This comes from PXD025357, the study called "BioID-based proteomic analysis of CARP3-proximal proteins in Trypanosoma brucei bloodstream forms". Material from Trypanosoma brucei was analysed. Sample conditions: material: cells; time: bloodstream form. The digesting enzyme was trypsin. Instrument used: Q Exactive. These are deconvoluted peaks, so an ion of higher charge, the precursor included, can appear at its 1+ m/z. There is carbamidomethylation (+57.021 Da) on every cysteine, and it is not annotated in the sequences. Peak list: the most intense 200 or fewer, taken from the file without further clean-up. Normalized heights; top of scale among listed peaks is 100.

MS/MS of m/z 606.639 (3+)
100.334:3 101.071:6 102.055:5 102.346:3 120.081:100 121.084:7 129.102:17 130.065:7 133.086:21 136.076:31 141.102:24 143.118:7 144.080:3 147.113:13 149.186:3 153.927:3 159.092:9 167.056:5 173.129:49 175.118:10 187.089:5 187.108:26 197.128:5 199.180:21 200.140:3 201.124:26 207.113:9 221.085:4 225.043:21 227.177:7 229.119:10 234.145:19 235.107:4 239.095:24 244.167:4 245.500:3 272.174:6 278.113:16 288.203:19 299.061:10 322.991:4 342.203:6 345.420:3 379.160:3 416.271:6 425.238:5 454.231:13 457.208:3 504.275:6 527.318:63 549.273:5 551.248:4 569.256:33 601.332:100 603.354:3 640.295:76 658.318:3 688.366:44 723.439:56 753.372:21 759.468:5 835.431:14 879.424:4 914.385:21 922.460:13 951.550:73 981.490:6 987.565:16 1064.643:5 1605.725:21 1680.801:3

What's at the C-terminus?
Arginine, R.

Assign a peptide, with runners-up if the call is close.
TVYNITGFSFSPSELR (0.99)

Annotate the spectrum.
601.332: y_5
120.081: imm. F
173.129: a_2
688.366: y_6
136.076: imm. Y
201.124: b_2
288.203: y_2
835.431: y_7
922.460: y_8
175.118: y_1
121.084: imm. F 13C
504.275: y_4
102.055: imm. E
879.424: b_8-NH3